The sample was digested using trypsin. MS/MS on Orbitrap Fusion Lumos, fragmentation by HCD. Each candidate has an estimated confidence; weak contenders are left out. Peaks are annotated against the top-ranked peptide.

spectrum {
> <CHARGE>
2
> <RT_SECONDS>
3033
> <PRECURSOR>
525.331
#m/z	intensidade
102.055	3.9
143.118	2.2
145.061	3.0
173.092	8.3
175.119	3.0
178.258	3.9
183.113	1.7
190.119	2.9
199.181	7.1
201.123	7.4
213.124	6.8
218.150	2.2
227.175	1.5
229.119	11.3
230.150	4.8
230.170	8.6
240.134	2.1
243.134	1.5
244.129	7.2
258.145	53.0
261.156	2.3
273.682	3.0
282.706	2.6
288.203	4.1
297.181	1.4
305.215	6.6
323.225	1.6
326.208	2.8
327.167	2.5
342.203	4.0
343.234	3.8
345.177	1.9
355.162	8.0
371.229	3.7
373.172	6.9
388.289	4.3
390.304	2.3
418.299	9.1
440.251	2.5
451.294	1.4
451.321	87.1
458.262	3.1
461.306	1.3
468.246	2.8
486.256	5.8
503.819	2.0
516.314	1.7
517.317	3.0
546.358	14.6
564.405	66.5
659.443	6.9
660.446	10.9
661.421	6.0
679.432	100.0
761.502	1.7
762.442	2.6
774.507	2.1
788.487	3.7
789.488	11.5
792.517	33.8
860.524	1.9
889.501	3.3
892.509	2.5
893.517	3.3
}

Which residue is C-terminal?
Residue: lysine (K).

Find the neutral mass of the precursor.
1048.647 Da, found by subtracting 1.00728 from the m/z and multiplying the difference by 2.

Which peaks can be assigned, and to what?
451.321 y1, 564.405 y2, 679.432 y3, 792.517 y4, 145.061 b2, 258.145 b3, 371.229 b4, 486.256 b5, 661.421 y3-H2O, 774.507 y4-H2O, 240.134 b3-H2O, 468.246 b5-H2O, 230.150 a3, 343.234 a4, 458.262 a5, 199.181 internal-II-CO, 201.123 internal-ID-CO, 227.175 internal-II, 229.119 internal-ID, 342.203 internal-IID, 305.215 intact tag

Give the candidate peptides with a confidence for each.
SGIIDLK[TMTpro] (0.95)

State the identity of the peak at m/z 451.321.
m/z 451.321 is y1: the last residue (K), charge 1+.

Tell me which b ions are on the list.
b2, b3, b4 and b5.